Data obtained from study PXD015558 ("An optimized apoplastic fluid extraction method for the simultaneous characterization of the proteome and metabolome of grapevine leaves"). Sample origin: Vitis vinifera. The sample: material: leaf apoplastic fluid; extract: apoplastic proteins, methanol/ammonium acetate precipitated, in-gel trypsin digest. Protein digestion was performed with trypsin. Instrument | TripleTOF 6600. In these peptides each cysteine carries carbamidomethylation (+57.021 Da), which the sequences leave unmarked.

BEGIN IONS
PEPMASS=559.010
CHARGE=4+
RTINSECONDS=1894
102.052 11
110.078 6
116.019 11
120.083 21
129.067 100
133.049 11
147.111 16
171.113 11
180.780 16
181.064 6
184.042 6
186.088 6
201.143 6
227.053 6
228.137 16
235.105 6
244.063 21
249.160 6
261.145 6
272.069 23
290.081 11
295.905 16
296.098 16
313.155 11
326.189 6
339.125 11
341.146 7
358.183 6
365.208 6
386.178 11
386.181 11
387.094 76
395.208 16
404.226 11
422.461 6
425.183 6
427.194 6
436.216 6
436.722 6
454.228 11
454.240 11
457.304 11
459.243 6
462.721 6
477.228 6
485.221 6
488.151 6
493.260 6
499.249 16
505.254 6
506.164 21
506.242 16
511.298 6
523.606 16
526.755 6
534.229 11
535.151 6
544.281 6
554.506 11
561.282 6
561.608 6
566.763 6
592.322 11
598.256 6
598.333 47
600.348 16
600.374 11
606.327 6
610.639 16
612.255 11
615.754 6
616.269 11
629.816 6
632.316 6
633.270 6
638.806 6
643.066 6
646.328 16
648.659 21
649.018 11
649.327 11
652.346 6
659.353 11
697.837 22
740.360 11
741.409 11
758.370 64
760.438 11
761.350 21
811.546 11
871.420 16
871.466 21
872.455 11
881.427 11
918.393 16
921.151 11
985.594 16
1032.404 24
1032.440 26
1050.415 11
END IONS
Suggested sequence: ECDFIRDNPTNLCSNHIK (99%)
Modified residues: only the fixed ones
Chemical formula: C92H145N29O32S2
Monoisotopic mass: 2232.0052 Da
Intensity explained: 42%
Precursor neutral mass: 2232.011 Da
Order not fixed by the main ion series: D3-F4, R6-D7, P9-T10, N15-I17
Assignments: 147.111 y1, 511.298 y4, 598.333 y5, 758.370 y6, 871.466 y7, 436.216 y7²⁺, 493.260 y8²⁺, 592.322 y10²⁺, 395.208 y10³⁺, 649.327 y11²⁺, 523.606 y13³⁺, 561.282 y14³⁺, 648.659 y16³⁺, 526.755 y17⁴⁺, 290.081 b2, 1050.415 b8, 740.360 y6-H2O, 697.837 y12-H2O²⁺, 272.069 b2-H2O, 387.094 b3-H2O, 918.393 b7-H2O, 1032.404 b8-H2O, 615.754 b10-H2O²⁺, 616.269 b10-NH3²⁺, 102.052 a1, 554.506 parent-H2O⁴⁺, 313.155 NPT internal, 386.181 RDN internal, 427.194 NPTN internal, 120.083 imm F, 436.722 y7²⁺+i, 561.608 y14³⁺+i, 872.455 y7+i